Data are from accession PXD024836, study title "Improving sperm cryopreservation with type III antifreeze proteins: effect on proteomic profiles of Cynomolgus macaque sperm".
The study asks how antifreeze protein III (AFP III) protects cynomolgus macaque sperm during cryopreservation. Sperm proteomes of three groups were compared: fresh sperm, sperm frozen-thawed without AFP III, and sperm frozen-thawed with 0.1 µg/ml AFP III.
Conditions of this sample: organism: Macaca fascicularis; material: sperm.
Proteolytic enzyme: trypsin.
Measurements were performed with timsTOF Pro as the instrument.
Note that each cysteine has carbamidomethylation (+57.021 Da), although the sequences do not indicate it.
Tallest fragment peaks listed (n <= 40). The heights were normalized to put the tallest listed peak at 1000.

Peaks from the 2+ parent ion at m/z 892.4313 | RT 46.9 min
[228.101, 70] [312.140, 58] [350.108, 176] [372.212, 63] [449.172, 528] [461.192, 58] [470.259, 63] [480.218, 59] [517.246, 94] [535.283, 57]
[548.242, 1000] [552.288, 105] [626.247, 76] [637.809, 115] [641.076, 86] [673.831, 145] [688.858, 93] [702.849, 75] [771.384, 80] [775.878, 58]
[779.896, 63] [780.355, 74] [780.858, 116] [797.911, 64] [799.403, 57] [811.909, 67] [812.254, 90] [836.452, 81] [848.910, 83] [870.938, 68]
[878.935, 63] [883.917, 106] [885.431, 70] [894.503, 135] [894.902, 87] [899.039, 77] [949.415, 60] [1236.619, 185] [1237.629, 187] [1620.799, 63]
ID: HN[Ammonia-loss]DVVPTMAQGVIEYK (prob. 0.35); or none of these (prob. 0.65)
Annotated peaks: 350.108 is b3; 449.172 is b4; 535.283 is y4-NH3; 548.242 is b5; 552.288 is y4; 836.452 is y7; 883.917 is precursor-NH3 2+; 1236.619 is y11; 1237.629 is y11 13C